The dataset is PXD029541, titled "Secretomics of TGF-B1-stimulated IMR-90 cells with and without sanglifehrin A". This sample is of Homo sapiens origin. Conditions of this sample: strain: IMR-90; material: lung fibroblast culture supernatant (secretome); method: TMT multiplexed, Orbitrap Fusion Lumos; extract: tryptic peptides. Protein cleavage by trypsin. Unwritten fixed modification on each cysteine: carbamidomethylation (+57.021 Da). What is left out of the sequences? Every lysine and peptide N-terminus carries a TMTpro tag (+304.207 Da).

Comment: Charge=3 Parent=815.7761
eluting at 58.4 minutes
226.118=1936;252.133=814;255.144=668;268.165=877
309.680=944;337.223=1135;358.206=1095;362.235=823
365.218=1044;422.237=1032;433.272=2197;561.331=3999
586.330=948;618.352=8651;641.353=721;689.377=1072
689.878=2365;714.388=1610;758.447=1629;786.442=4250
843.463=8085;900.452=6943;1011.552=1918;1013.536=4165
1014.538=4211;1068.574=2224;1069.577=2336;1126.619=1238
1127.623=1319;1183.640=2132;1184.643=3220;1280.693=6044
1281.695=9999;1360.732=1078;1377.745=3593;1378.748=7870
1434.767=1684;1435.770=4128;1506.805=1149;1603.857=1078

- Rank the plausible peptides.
  GAQGPAGPAGPPGLIGEQGISGPR - 0.99

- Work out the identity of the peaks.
  b4 618.352
b7 843.463
y9 900.452
y13 1280.693
b6 786.442
y10 isotope 1014.538
y10 1013.536
b3 561.331
y14 1377.745
b10 isotope 1069.577
b10 1068.574
b2 433.272
y12 1183.640
GPA internal 226.118
b9 1011.552
y15 1434.767
a6 758.447
y7 714.388
y11 isotope 1127.623
y11 1126.619
y14-NH3 1360.732
y14++ 689.377
PPGL internal 365.218
y6 586.330
PGL internal 268.165
b1 362.235
GPP internal 252.133
y2-NH3 255.144

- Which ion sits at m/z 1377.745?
  For m/z 1377.745, the assignment is y14: the last 14 residues (PPGLIGEQGISGPR), charge 1+.

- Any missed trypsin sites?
  None.

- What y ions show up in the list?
  y6, y7, y9, y10, y11, y12, y13, y14 and y15.

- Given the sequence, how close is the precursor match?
  With a calculated m/z of 815.7772, the error comes to -1.3 ppm.